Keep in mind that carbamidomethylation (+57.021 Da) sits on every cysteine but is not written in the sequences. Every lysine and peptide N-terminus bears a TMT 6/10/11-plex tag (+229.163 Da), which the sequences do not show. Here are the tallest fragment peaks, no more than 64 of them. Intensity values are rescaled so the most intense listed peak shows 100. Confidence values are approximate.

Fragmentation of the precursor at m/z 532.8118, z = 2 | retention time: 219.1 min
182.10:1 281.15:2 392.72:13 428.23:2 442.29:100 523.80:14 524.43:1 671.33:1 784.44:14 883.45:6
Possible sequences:
1) DVLNLVY	almost certain, 99%
Mods: only the fixed ones; Chemical formula: C47[13C]4H82N9[15N]O14; Monoisotopic mass: 1063.6117 Da; Share of listed intensity explained: 25%; Backbone bonds with an ion: 3 of 6; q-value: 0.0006; Observed mass: 1063.609 Da; Order taken from the database: D1-N4
Peak labels: 182.10 [y1], 281.15 [y2], 671.33 [b4], 784.44 [b5], 883.45 [b6], 523.80 [parent-18(2+)]

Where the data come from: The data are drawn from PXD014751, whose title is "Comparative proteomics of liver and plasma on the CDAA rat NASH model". Biological source: Rattus norvegicus. Sample details: strain: Han Wistar (RjHan:WI); time: 12 weeks on diet; diet: CDAA and CSAA animals mixed in one TMT plex. Digestion: trypsin. Note that the data were acquired on Orbitrap Fusion Lumos with CID fragmentation. Fragment m/z values are accurate only to about 0.5.